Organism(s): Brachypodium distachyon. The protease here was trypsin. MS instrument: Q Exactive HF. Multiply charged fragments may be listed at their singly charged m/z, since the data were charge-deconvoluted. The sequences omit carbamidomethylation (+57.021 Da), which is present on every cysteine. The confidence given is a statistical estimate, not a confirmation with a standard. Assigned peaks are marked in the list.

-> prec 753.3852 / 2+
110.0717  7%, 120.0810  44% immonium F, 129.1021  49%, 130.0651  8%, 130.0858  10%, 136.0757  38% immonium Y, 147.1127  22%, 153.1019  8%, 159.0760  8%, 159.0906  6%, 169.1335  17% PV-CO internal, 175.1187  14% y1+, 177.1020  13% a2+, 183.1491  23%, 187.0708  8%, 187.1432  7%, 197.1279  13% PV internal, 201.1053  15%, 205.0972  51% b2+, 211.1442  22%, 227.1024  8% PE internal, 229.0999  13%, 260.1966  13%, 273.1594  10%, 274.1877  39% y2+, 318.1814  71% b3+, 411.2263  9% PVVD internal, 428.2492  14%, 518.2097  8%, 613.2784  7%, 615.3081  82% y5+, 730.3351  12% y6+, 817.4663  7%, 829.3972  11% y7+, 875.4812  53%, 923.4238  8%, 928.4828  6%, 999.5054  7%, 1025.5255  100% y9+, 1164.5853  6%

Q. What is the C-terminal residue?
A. R = arginine.

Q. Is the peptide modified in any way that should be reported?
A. None to report.

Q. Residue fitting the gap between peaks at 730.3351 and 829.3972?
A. The peaks are 99.0621 apart, matching valine (V) with residue mass 99.0684.

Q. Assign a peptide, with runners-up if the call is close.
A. GFLYPVVDPEDVR
Confidence: confident
Competing matches: nothing close

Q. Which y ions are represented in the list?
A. y1, y2, y5, y6, y7 and y9.

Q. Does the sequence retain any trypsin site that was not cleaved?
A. No, none.

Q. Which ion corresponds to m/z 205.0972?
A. The ion b2+ gives the peak at m/z 205.0972; it corresponds to the first 2 residues (GF), charge 1+.

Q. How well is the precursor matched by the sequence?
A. The theoretical value, m/z 753.3854, yields a relative error of -0.2 ppm.